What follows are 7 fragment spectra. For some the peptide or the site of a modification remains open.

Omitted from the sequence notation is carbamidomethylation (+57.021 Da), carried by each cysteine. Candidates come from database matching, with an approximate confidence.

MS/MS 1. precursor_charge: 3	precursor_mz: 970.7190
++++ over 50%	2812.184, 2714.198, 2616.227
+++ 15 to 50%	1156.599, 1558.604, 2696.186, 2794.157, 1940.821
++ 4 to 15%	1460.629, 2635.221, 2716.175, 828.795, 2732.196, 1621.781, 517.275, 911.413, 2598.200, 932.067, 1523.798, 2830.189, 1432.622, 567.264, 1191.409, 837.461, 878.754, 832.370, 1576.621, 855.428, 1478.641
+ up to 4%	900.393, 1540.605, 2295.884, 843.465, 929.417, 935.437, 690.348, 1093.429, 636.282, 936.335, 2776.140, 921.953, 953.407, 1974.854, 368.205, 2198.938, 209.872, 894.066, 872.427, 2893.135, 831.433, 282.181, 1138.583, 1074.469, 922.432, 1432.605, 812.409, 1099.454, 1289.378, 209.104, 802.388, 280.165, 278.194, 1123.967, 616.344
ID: AHSRDS(ph)SDS(ph)ADGRAT(ph)PSENLVPSSAR 0.45; or AHSRDSS(ph)DS(ph)ADGRAT(ph)PSENLVPSSAR 0.35; or AHSRDS(ph)S(ph)DSADGRAT(ph)PSENLVPSSAR 0.05
Peak annotations (first sequence): b2 (209.104); y5 (517.275); b5 (567.264); y6 (616.344); b6-H3PO4 (636.282); y15-H2O 2+ (802.388); b15-H3PO4 2+ (828.795); y8 (843.465); y17-H3PO4 2+ (855.428); b8 (936.335); y11-H2O (1138.583); y11 (1156.599); b11-H3PO4 (1191.409); b11 (1289.378); y15-H3PO4 (1523.798); y15 (1621.781); y18 (1974.854); b21-H3PO4 (2295.884)

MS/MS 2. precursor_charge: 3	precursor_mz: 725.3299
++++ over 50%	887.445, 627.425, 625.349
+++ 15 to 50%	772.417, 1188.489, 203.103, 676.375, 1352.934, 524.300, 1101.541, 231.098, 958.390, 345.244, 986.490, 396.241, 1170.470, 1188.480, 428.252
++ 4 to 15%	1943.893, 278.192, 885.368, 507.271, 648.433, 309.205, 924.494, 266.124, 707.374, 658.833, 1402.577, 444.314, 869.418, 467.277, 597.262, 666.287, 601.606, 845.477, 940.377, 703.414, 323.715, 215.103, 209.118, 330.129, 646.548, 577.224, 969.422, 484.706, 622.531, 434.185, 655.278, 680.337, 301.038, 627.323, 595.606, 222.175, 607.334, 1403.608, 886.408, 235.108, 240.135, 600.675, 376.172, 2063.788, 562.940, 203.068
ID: TEGTAHSSNTSDVDFTGASSAK(+4) 0.99
Peak annotations: int. SD (203.068); a2 (203.103); int. DV (215.103); y2 (222.175); b2 (231.098); y3 (309.205); int. DVD (330.129); y4 (396.241); b9-H2O 2+ (434.185); y5 (467.277); b10-H2O 2+ (484.706); y6-NH3 (507.271); y6 (524.300); b6 (597.262); y7-H2O (607.334); y7 (625.349); b7-H2O (666.287); y8 (772.417); b9 (885.368); y9 (887.445); y11 (1101.541); b12-H2O (1170.470); b12 (1188.480); b14 (1402.577); y20 (1943.893)

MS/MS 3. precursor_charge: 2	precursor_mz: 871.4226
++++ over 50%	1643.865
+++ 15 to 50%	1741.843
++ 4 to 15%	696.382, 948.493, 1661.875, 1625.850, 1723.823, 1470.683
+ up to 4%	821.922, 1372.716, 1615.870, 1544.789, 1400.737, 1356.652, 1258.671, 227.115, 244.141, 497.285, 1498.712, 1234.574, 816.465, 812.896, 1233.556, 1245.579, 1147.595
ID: SRPGVPVEGS(ph)PGRNPGV 0.90
Peak annotations: b2-NH3 (227.115); b2 (244.141); b5 (497.285); y7 (696.382); b16 2+ (812.896); b10-H3PO4 (948.493); y12-H3PO4 (1147.595); y12 (1245.579); b13-H3PO4 (1258.671); b13 (1356.652); b14-H3PO4 (1372.716); y15-H3PO4 (1400.737); b14 (1470.683); y15 (1498.712); precursor (1741.843)

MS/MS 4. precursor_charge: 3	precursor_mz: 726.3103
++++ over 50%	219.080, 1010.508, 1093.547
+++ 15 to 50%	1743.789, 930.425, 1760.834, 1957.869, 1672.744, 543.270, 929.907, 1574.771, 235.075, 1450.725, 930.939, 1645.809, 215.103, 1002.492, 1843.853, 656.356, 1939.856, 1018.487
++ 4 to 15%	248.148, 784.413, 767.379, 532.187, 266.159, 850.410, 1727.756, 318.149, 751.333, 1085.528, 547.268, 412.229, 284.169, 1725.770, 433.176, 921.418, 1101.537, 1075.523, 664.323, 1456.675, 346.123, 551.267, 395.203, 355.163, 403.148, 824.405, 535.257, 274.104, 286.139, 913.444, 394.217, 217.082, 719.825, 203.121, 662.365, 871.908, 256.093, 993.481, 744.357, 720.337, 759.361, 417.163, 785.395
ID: SMVDASEEKT(ph)PEQIM(ox)QEK selected as M+1 0.85
Peak annotations: b2 (219.080); int. DAS-H2O (256.093); int. DAS (274.104); int. VDA (286.139); b3 (318.149); int. SEE (346.123); int. PEQ (355.163); int. DASE (403.148); int. ASEE (417.163); b4 (433.176); y9-H3PO4 2+ (551.267); y5 (664.323); y11-H2O 2+ (719.825); y12-H3PO4 2+ (744.357); y7 (921.418); y15 2+ (929.907); y16-H3PO4 2+ (930.425); y8 (1018.487); y9-H3PO4 (1101.537); y13 (1672.744); y14-H2O (1725.770); y15-H3PO4 (1760.834); y16-H2O (1939.856); y16 (1957.869)

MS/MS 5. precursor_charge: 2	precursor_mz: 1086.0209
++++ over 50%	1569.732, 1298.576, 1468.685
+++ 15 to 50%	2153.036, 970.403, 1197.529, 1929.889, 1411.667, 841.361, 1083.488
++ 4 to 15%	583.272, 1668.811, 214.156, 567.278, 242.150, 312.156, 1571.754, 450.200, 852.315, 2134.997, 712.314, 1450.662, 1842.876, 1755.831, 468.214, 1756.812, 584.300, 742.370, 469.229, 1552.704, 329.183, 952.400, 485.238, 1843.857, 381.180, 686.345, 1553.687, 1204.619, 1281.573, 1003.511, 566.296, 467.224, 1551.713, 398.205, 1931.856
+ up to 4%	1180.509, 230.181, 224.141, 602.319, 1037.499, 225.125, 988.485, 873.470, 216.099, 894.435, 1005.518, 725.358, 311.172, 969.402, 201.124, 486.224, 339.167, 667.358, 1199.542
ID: QLSSSVTGLTNIEEENCQR(+6) 0.99
Peak annotations: int. LS (201.124); a2 (214.156); int. TN (216.099); b2-H2O (224.141); b2-NH3 (225.125); b2 (242.150); b3-H2O (311.172); b3-NH3 (312.156); b3 (329.183); b4-H2O (398.205); y3 (469.229); b5-H2O (485.238); b5-NH3 (486.224); y4 (583.272); b6-H2O (584.300); b6 (602.319); b7-NH3 (686.345); y5 (712.314); b8-H2O (742.370); y6 (841.361); b9 (873.470); y7-H2O (952.400); y7 (970.403); y8 (1083.488); y9-NH3 (1180.509); y9 (1197.529); y10 (1298.576); y11 (1411.667); y12-H2O (1450.662); y12 (1468.685); y13-H2O (1551.713); y13-NH3 (1552.704); y13 (1569.732); b15-NH3 (1571.754); y14 (1668.811); y15 (1755.831); y16 (1842.876); y17 (1929.889)

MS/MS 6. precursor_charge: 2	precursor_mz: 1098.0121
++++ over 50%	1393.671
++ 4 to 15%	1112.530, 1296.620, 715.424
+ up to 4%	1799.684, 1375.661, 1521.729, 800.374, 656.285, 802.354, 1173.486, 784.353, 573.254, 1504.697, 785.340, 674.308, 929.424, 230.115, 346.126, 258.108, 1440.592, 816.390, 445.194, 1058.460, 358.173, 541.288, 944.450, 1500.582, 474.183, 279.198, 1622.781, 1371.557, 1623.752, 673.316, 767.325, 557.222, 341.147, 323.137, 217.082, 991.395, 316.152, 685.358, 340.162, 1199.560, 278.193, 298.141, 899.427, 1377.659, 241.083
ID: VSEEQTQPPSPAGAGMSTAMGR(+6) 0.98
Peak annotations: int. SE (217.082); int. QT (230.115); int. EQ (258.108); b3-H2O (298.141); b3 (316.152); int. QTQ-H2O (340.162); int. SEE (346.126); int. QTQ (358.173); b4 (445.194); int. SEEQ (474.183); y5 (541.288); b5 (573.254); b6-H2O (656.285); b6 (674.308); b7-H2O (784.353); b7-NH3 (785.340); b7 (802.354); y8 (816.390); b8 (899.427); y10 (944.450); y12 (1112.530); y13 (1199.560); y14 (1296.620); y15-H2O (1375.661); y15 (1393.671); y16-NH3 (1504.697); y16 (1521.729); y17 (1622.781)

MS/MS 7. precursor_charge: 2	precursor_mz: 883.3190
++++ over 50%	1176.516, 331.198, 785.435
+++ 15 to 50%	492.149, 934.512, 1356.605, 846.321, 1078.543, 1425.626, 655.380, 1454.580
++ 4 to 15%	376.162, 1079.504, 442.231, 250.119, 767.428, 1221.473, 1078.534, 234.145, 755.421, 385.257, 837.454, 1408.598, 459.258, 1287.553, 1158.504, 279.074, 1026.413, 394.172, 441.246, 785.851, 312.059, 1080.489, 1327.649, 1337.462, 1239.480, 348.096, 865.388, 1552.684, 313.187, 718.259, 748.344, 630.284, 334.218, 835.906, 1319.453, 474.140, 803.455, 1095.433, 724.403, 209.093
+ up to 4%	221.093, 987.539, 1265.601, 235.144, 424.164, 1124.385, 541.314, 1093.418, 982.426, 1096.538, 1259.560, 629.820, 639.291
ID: GSS(ph)PT(ph)PPCS(ph)PVQPSK 0.80; or GS(ph)SPT(ph)PPCS(ph)PVQPSK 0.20
Peak annotations (first sequence): y2 (234.145); int. PT(ph) (279.074); b3 (312.059); y3-H2O (313.187); y3 (331.198); y4-H2O (441.246); y4-NH3 (442.231); y4 (459.258); b5-H3PO4 (492.149); y11-H3PO4 2+ (630.284); y6 (655.380); y7-H3PO4 (724.403); y10-H3PO4 (1078.534); y10-H2O (1158.504); y10 (1176.516); y11-H3PO4 (1259.560); b12-H3PO4 (1337.462); y12-H3PO4 (1356.605); y12 (1454.580)

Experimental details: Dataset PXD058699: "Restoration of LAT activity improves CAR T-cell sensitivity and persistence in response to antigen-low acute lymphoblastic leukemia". The sample was sourced from Homo sapiens. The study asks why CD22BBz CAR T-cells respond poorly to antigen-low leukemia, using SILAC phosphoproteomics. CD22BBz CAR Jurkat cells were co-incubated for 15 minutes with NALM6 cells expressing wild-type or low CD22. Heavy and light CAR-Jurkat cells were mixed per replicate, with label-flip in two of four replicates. Digestion enzyme: trypsin. Instrument: Q Exactive HF-X. Fragments with a clear isotope pattern were recalculated as singly charged ions.